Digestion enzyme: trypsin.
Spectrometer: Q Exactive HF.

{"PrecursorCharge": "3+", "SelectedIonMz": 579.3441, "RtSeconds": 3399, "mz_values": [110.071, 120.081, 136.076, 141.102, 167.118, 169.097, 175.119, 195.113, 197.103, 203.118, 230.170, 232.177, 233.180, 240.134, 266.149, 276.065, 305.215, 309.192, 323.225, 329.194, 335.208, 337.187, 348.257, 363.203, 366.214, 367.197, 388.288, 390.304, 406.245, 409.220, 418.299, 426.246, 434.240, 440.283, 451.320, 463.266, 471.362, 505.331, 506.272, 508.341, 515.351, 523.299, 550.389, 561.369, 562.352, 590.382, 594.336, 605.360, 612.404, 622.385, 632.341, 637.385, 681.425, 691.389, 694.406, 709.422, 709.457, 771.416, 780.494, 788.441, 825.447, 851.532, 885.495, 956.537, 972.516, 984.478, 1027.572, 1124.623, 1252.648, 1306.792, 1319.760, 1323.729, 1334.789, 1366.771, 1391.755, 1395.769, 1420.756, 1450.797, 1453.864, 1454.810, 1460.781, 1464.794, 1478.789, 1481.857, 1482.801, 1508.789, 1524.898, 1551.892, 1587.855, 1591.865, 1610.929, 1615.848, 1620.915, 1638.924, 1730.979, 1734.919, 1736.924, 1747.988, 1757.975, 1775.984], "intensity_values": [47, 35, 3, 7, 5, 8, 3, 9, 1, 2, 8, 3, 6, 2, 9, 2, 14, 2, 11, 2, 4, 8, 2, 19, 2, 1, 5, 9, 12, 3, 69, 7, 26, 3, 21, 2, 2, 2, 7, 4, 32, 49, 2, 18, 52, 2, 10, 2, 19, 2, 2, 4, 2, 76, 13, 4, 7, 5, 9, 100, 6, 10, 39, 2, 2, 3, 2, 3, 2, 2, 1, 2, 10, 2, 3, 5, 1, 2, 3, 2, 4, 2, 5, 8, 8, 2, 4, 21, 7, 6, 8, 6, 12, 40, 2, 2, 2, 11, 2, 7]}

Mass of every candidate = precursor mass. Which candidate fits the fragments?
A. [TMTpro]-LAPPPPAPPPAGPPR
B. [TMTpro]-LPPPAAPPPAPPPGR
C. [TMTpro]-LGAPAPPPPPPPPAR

Best fit: B

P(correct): 99%
Fragment assignments: internal PA-28 141.102, internal PP-28 167.118, internal PA 169.097, y1 175.119, internal PP 195.113, internal PAA 240.134, internal PPA 266.149, cleaved tag 305.215, y3 329.194, internal PPAA 337.187, internal PPPA 363.203, a1 390.304, y4-17 409.220, b1 418.299, y4 426.246, internal PPPAA 434.240, y5-17 506.272, b2 515.351, y5 523.299, y6 594.336, b3 612.404, y7 691.389, b4 709.457, y8-17 771.416, b5 780.494, y8 788.441, b6 851.532, y9 885.495, y10 956.537, y11 1027.572, y12 1124.623